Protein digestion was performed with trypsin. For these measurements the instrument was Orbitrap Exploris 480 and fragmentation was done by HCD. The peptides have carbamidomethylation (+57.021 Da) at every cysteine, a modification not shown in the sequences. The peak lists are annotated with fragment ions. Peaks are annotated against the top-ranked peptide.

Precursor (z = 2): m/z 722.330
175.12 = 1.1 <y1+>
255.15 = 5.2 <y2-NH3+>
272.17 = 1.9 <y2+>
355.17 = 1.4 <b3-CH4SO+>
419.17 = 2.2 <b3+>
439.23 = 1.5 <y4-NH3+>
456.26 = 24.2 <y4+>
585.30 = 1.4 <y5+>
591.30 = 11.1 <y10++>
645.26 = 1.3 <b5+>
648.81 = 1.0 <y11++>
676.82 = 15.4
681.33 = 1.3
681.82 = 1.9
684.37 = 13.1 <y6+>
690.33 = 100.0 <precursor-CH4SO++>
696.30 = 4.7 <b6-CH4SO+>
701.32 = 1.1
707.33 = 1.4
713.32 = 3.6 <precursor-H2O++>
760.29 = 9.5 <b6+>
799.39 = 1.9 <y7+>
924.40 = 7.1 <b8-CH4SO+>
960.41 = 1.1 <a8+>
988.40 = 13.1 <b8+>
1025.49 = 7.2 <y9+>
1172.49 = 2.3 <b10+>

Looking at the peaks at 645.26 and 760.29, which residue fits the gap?
Between the peaks lies a gap of 115.03, matching aspartate (D), for which the residue mass is 115.03.

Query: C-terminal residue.
Arginine (R).

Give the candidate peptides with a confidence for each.
- M[Oxidation]DRPEDVEPSPR (prob. 99%)

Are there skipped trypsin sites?
No missed sites.

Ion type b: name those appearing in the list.
b3, b5, b6, b8 and b10.